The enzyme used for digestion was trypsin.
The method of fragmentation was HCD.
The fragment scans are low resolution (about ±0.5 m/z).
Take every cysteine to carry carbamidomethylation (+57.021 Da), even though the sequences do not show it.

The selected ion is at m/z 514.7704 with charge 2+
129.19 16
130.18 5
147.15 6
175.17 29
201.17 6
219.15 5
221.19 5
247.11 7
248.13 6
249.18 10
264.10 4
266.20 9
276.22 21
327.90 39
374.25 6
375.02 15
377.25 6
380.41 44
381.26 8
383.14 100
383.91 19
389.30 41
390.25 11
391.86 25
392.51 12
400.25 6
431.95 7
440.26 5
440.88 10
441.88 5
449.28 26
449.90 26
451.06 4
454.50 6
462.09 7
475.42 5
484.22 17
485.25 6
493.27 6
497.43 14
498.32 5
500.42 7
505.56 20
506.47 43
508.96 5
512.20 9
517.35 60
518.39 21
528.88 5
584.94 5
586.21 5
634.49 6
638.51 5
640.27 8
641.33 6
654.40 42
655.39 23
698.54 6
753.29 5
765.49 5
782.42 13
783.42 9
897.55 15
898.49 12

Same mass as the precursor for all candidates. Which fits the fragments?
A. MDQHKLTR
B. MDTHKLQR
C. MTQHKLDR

The answer is A, MDQHKLTR. Looking at matched b and y ions, we get 16 for A, 7 for B and 6 for C.

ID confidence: secure
Peak assignments:
517.35	y4
654.40	y5
389.30	y3
327.90	y5++
175.17	y1
449.28	y7++
391.86	y6++
655.39	y5 isotope
518.39	y4 isotope
276.22	y2
484.22	a4
375.02	b3
897.55	y7
782.42	y6
390.25	y3 isotope
512.20	b4
783.42	y6 isotope
640.27	b5
247.11	b2
500.42	y4-NH3
219.15	a2
765.49	y6-NH3
753.29	b6